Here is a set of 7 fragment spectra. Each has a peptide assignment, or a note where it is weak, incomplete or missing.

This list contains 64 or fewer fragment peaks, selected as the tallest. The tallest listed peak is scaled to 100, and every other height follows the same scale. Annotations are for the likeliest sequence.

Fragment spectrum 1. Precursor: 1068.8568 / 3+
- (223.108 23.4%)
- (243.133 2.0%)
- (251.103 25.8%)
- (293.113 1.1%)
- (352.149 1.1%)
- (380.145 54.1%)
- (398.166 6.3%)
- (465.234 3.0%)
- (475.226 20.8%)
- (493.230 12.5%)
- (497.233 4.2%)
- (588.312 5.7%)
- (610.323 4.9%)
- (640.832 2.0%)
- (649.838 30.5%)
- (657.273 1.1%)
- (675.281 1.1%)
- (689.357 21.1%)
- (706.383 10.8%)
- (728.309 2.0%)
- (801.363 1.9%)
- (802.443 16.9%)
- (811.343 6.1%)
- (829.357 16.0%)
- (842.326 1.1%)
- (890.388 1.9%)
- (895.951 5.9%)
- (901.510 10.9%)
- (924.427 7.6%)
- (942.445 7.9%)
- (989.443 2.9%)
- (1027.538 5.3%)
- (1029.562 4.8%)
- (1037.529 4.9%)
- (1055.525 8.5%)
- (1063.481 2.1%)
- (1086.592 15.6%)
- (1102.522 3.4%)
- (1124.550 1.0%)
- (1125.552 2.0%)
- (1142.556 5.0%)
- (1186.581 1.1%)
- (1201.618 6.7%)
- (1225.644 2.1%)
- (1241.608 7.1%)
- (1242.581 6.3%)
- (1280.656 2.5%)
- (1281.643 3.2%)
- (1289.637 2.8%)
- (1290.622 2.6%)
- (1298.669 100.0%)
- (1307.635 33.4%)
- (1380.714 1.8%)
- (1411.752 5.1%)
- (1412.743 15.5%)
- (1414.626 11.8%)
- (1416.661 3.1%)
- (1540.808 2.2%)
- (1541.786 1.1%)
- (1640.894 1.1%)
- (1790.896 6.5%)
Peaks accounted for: 475.226: y4, 588.312: y5, 689.357: y6, 802.443: y7, 901.510: y8, 1029.562: y9, 1086.592: y10, 1201.618: y11, 1298.669: y12, 649.838: y12++, 1411.752: y13, 706.383: y13++, 1540.808: y14, 1790.896: y16, 895.951: y16++, 1280.656: y12-H2O, 1281.643: y12-NH3, 640.832: y12-H2O++, 223.108: internal SY-CO, 243.133: internal EL, 251.103: internal SY, 293.113: internal YE, 380.145: internal SYE, 398.166: internal PDGQ, 493.230: internal SYEL, 497.233: internal PDGQV, 610.323: internal PDGQVI
Proposed peptides:
1. [+42.0106]-EMVRAAASSSPERSYELPDGQVITIGNER (probable)
Mods: acetylation on the N-terminus
Formula: C134H218N40O49S
Explained intensity: 70%
Protein: Beta-actin-like protein 2 (ACTBL2, Q562R1)
Species: Homo sapiens

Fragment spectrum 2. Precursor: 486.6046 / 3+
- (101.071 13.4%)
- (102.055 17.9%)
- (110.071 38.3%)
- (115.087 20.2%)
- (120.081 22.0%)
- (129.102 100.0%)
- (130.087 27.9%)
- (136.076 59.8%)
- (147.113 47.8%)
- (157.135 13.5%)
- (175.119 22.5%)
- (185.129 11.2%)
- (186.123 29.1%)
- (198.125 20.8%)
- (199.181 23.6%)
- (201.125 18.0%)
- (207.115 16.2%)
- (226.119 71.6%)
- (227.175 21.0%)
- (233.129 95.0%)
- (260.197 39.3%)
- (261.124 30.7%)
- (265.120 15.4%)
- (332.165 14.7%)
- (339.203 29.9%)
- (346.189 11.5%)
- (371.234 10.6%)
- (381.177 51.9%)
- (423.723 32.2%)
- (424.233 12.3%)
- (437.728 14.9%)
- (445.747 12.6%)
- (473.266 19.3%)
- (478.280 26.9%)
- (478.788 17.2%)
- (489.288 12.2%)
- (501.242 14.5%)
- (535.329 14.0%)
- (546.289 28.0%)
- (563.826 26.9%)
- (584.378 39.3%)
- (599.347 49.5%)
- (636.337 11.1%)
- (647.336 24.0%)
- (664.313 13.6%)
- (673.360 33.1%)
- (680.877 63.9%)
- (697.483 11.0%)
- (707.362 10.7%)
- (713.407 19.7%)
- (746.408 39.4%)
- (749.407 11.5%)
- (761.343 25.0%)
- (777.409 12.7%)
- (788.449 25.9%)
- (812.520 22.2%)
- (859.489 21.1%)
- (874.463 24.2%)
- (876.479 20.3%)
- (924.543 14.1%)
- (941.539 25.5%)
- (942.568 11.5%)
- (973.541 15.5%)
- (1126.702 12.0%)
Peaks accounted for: 147.113: y1, 260.197: y2, 584.378: y5, 941.539: y8, 563.826: y10++, 599.347: y11++, 680.877: y12++, 261.124: b2, 332.165: b3, 761.343: b7, 381.177: b7++, 129.102: y1-H2O, 130.087: y1-NH3, 371.234: y3-NH3, 233.129: a2, 339.203: internal PQL, 101.071: Imm-Q, 102.055: Imm-E, 136.076: Imm-Y
Proposed peptides:
1. PYAGKEDIVPQLK (confident)
Mods: none
Formula: C67H108N16O20
Explained intensity: 46%
Protein: Myoferlin (MYOF, Q9NZM1)
Species: Homo sapiens

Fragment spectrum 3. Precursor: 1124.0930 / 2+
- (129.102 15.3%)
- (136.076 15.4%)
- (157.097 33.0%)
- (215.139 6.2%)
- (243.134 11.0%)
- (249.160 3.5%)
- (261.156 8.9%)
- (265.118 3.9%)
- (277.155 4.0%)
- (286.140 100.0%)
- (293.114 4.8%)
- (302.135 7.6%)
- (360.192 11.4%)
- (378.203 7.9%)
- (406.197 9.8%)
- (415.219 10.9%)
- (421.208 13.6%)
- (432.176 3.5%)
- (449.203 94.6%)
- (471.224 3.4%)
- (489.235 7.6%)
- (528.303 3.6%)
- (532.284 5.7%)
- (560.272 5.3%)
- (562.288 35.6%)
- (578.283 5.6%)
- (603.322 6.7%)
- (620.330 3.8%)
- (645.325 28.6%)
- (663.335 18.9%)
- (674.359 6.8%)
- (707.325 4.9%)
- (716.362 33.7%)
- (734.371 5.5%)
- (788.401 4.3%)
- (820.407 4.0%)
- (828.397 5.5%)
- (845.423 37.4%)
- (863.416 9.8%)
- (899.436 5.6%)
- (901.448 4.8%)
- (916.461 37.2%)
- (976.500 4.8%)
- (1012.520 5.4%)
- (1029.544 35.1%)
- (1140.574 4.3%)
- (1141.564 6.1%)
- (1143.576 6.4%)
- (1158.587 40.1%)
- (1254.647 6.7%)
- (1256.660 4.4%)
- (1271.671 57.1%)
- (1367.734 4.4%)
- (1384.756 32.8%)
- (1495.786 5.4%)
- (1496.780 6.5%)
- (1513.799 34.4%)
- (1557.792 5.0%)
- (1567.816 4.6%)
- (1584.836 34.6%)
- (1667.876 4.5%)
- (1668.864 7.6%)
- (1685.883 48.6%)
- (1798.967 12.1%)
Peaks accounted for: 261.156: y2, 532.284: y4, 603.322: y5, 674.359: y6, 788.401: y7, 845.423: y8, 916.461: y9, 1029.544: y10, 1158.587: y11, 1271.671: y12, 1384.756: y13, 1513.799: y14, 1584.836: y15, 1685.883: y16, 1798.967: y17, 157.097: b1, 286.140: b2, 449.203: b3, 562.288: b4, 663.335: b5, 734.371: b6, 863.416: b7, 976.500: b8, 828.397: y8-NH3, 899.436: y9-NH3, 1012.520: y10-NH3, 1140.574: y11-H2O, 1141.564: y11-NH3, 1254.647: y12-NH3, 1367.734: y13-NH3, 1495.786: y14-H2O, 1496.780: y14-NH3, 1567.816: y15-NH3, 1667.876: y16-H2O, 1668.864: y16-NH3, 645.325: b5-H2O, 716.362: b6-H2O, 129.102: a1, 421.208: a3, 215.139: internal LT, 243.134: internal EI, 249.160: internal YL-CO, 265.118: internal EY-CO, 277.155: internal YL, 293.114: internal EY, 302.135: internal TAE, 360.192: internal YLT-H2O, 378.203: internal YLT, 406.197: internal EYL, 415.219: internal LTAE, 136.076: Imm-Y
Proposed peptides:
1. [+43.0058]-LEYLTAEILELAGNAARDNK (probable)
Mods: carbamylation on the N-terminus
Formula: C97H159N27O34
Explained intensity: 94%

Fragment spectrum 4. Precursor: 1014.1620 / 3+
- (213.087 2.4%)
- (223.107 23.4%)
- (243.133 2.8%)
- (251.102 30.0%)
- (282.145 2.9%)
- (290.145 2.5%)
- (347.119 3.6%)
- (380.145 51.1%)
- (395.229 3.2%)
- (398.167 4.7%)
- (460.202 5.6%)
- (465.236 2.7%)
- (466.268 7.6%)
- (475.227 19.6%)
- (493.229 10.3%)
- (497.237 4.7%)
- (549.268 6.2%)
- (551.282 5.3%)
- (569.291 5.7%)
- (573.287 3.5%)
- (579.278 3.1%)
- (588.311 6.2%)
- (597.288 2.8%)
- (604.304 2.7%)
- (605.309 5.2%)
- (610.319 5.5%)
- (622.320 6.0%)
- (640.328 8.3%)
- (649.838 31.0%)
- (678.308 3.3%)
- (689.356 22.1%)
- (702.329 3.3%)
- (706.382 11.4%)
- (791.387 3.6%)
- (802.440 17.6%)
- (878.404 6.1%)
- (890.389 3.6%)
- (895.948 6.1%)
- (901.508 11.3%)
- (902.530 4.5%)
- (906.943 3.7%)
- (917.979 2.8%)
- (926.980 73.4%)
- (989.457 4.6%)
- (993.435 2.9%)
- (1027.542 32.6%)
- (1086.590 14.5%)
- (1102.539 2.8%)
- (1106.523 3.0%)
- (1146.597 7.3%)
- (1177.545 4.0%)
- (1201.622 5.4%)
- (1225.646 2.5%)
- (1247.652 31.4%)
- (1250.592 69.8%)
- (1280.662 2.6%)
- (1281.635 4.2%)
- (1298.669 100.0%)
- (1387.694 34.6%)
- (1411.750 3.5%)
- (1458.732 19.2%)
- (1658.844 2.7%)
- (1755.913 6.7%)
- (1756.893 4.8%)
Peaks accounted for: 475.227: y4, 588.311: y5, 689.356: y6, 802.440: y7, 901.508: y8, 1086.590: y10, 1201.622: y11, 1298.669: y12, 649.838: y12++, 1411.750: y13, 706.382: y13++, 895.948: y16++, 1250.592: b12, 1280.662: y12-H2O, 1281.635: y12-NH3, 213.087: internal PD, 223.107: internal SY-CO, 243.133: internal LE, 251.102: internal SY, 380.145: internal SYE, 398.167: internal PDGQ, 493.229: internal SYEL, 497.237: internal PDGQV, 610.319: internal PDGQVI
Proposed peptides:
1. [+42.0106]-M[+15.9949]ATVASSSSLEKSYELPDGQVITIGNER (probable)
Mods: acetylation on the N-terminus and oxidation on M1
Formula: C128H210N34O49S
Explained intensity: 57%
Protein: POTE ankyrin domain family member F (POTEF, A5A3E0)
Species: Homo sapiens

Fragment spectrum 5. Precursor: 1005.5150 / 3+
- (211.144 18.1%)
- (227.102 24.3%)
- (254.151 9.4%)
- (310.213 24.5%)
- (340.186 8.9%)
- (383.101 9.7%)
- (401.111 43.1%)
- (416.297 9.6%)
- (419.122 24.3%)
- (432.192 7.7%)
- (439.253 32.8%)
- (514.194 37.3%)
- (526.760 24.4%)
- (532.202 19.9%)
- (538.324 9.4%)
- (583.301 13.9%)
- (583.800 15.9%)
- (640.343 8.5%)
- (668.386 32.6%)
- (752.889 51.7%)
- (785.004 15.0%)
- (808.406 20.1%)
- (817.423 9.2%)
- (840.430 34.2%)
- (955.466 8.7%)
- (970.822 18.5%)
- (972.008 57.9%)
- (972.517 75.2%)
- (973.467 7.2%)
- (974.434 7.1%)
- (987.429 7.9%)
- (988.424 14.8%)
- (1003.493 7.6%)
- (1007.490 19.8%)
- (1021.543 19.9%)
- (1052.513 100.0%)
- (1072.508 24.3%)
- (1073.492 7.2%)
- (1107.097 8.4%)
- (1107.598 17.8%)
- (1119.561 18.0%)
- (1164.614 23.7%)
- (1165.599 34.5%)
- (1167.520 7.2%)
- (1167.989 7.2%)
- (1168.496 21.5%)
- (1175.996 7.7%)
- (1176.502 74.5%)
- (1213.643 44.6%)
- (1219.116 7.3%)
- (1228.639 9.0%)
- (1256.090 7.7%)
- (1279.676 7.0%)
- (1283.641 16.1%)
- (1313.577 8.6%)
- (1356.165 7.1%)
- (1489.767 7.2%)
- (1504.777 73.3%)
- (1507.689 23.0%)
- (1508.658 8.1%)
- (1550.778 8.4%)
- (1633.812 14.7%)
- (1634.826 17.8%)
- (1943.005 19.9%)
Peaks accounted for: 416.297: y3, 668.386: y5, 840.430: y7, 955.466: y8, 1052.513: y9, 526.760: y9++, 1165.599: y10, 583.301: y10++, 1504.777: y13, 752.889: y13++, 1633.812: y14, 817.423: y14++, 1943.005: y17, 972.008: y17++, 1021.543: y18++, 432.192: b4, 1072.508: b10, 808.406: y14-H2O++, 1283.641: y23-NH3++, 254.151: b3-H2O, 211.144: internal PI, 227.102: internal EP, 310.213: internal IVP, 340.186: internal PEI, 439.253: internal PIVE, 583.800: y10++ isotope, 972.517: y17++ isotope, 1634.826: y14 isotope
Proposed peptides:
1. ASIC[+57.0215]QQN[+0.9840]GIVPIVEPEILPDGDHDLKR (likely)
2. ASIC[+57.0215]Q[+0.9840]QNGIVPIVEPEILPDGDHDLKR (unlikely)
3. ASIC[+57.0215]QQ[+0.9840]NGIVPIVEPEILPDGDHDLKR (unlikely)
Too few site-determining ions to place the modification firmly.

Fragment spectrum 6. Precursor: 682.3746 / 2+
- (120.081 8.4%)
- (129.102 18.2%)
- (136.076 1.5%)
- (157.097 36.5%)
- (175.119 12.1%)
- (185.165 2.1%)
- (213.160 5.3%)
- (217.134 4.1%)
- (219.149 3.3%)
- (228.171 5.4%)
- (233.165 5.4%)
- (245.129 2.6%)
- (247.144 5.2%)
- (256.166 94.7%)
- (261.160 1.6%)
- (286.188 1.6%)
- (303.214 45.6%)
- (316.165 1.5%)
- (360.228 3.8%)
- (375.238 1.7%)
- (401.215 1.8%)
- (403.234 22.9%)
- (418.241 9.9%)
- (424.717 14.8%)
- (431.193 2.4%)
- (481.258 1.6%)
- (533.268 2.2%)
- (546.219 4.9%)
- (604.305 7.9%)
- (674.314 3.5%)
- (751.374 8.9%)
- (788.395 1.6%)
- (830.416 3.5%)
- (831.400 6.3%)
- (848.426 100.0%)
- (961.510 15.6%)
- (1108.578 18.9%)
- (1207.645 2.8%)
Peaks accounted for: 175.119: y1, 303.214: y2, 418.241: y3, 533.268: y4, 604.305: y5, 751.374: y6, 848.426: y7, 424.717: y7++, 961.510: y8, 481.258: y8++, 1108.578: y9, 1207.645: y10, 157.097: b1, 256.166: b2, 403.234: b3, 286.188: y2-NH3, 401.215: y3-NH3, 830.416: y7-H2O, 831.400: y7-NH3, 129.102: a1, 228.171: a2, 375.238: a3, 217.134: internal PF-CO, 219.149: internal VF-CO, 233.165: internal FL-CO, 245.129: internal PF, 247.144: internal VF, 261.160: internal FL, 316.165: internal PFA, 360.228: internal VFL, 431.193: internal PFAD, 546.219: internal PFADD, 674.314: internal PFADDK, 120.081: Imm-F
Proposed peptides:
1. [+43.0058]-LVFLPFADDKR (confident)
Mods: carbamylation on the N-terminus
Formula: C64H98N16O17
Explained intensity: 98%
Protein: X-ray repair cross-complementing protein 6 (XRCC6, P12956)
Species: Homo sapiens

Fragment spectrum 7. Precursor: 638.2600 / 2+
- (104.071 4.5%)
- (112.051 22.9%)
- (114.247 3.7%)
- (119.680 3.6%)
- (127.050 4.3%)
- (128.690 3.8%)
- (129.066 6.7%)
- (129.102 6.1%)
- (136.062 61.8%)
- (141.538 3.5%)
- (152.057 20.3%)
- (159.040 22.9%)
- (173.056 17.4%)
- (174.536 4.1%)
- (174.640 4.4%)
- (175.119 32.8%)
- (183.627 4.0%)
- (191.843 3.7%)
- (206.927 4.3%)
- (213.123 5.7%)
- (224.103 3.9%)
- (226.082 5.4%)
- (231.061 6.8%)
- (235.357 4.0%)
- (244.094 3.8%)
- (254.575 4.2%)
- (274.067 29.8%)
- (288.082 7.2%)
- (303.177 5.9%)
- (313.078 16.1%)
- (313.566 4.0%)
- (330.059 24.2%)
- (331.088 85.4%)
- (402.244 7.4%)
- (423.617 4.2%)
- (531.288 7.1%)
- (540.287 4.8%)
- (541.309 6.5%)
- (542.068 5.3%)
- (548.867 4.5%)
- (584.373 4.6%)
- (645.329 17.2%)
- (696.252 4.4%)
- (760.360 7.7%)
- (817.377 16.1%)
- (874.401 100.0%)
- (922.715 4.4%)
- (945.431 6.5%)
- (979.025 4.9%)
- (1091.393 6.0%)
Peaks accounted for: 175.119: y1, 303.177: y2, 402.244: y3, 531.288: y4, 645.329: y5, 760.360: y6, 817.377: y7, 874.401: y8, 945.431: y9, 159.040: b1, 274.067: b2, 331.088: b3, 313.078: b3-H2O, 129.066: internal GA, 173.056: internal DG, 226.082: internal NE-H2O, 244.094: internal NE
Proposed peptides:
1. [+43.0058]-DDGAGGDNEVQR (confident)
Mods: carbamylation on the N-terminus
Formula: C47H74N18O24
Explained intensity: 59%
Protein: 26S proteasome regulatory subunit 7 (PSMC2, P35998)
Species: Homo sapiens

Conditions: This sample is of Homo sapiens origin. Fragmentation method: HCD.